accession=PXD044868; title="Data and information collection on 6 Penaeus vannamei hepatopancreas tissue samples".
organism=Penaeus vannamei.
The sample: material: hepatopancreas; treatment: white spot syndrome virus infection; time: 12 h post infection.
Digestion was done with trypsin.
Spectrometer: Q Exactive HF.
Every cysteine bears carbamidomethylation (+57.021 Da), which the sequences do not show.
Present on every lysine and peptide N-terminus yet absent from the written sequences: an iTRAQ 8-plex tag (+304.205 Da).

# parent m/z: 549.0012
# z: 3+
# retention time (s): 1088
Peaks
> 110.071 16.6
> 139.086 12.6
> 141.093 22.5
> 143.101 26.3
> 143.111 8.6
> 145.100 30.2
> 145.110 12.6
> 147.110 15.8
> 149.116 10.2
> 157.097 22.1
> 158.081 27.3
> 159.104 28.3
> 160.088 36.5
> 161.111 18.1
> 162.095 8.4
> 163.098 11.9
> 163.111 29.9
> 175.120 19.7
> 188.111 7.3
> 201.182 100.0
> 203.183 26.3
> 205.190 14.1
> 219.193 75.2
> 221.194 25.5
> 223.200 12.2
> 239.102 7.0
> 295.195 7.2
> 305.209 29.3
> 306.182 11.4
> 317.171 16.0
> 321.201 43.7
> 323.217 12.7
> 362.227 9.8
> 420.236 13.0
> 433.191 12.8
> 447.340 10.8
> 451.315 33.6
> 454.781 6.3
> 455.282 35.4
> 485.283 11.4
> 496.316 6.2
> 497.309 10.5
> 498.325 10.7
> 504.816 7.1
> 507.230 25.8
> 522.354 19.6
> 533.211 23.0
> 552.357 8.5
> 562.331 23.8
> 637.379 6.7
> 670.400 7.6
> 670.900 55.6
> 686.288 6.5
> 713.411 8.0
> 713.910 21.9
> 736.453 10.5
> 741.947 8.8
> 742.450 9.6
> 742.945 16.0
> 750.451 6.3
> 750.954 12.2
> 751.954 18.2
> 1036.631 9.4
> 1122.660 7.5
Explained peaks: 455.282 b3(2+), 451.315 y1, 305.209 cleaved tag, 562.331 b5(2+), 522.354 y2, 736.453 y4, 504.816 b4(2+), 637.379 y3
First choice: GKDVDAK [0.90]
Mods: only the fixed ones
Elemental formula: C51[13C]21H125N18[15N]3O21
Calculated monoisotopic mass: 1643.9974 Da
Protein's organism: Penaeus vannamei
Neutral mass: 1643.982 Da
Order not fixed by the main ion series: G1-D3